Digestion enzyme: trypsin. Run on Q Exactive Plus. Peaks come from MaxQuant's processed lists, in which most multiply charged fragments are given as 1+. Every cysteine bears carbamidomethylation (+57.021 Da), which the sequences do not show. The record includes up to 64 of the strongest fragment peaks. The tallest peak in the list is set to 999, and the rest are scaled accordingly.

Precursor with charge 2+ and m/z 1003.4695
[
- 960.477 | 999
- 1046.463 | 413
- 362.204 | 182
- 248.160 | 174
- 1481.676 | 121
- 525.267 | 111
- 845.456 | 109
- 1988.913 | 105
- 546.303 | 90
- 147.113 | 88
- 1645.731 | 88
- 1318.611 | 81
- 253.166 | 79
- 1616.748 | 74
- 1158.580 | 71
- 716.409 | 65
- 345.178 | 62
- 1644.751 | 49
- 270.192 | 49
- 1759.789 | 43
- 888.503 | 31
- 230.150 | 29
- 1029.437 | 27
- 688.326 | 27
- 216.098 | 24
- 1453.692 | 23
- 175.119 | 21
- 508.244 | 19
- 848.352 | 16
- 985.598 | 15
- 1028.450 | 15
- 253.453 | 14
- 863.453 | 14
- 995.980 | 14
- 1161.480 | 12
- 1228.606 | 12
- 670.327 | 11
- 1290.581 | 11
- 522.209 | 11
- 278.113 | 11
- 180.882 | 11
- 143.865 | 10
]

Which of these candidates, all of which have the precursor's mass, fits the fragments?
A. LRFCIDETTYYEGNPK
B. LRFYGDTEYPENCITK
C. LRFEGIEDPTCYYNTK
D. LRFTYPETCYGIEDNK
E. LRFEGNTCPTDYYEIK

C
Matched b and y ions per candidate: 2 for A, 3 for B, 16 for C, 2 for D and 3 for E.

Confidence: firm, 99%
Identified fragments: y1 147.113, y2 248.160, y3 362.204, y4 525.267, y5 688.326, y6 848.352, y8 1046.463, y9 1161.480, b2 270.192, b4 546.303, b6 716.409, b7 845.456, b8 960.477, b10 1158.580, b11 1318.611, b12 1481.676, y2-H2O 230.150, y3-NH3 345.178, y4-NH3 508.244, y8-H2O 1028.450, y8-NH3 1029.437, b2-NH3 253.166, NT internal 216.098, YN internal 278.113